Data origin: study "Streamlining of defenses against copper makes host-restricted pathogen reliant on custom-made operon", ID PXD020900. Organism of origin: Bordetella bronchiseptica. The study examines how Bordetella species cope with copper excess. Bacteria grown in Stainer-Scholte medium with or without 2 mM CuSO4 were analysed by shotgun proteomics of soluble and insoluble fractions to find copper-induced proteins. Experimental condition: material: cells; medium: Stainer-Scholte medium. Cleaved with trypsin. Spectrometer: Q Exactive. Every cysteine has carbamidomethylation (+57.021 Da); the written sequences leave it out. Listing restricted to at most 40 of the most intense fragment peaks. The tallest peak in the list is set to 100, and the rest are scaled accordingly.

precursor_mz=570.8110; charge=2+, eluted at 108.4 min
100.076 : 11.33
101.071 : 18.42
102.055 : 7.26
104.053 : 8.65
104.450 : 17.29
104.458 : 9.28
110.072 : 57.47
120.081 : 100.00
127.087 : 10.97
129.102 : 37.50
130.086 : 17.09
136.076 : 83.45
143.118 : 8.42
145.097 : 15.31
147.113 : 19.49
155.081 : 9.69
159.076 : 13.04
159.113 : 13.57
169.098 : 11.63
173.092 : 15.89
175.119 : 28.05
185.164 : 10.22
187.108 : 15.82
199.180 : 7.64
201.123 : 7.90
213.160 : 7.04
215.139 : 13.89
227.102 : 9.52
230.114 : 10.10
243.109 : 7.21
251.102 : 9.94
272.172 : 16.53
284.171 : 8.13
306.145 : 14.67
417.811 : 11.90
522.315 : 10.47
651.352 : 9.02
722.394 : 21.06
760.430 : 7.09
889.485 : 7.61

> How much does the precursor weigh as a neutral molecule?
It comes to 1139.607 Da, via (m/z − 1.00728) × 2.

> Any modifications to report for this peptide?
No, none to report.

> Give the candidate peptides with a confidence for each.
TGFLAEHLPR
ID confidence: secure

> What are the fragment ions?
120.081 imm F, 110.072 imm H, 175.119 y1, 722.394 y6, 272.172 y2, 306.145 b3, 159.076 b2, 522.315 y4, 651.352 y5, 102.055 imm E

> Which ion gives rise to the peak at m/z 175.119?
m/z 175.119 is y1: the last residue (R), charge 1+.

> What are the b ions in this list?
b2 and b3.

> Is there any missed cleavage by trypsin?
It has none.

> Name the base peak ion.
m/z 120.081: imm F, the immonium ion of phenylalanine.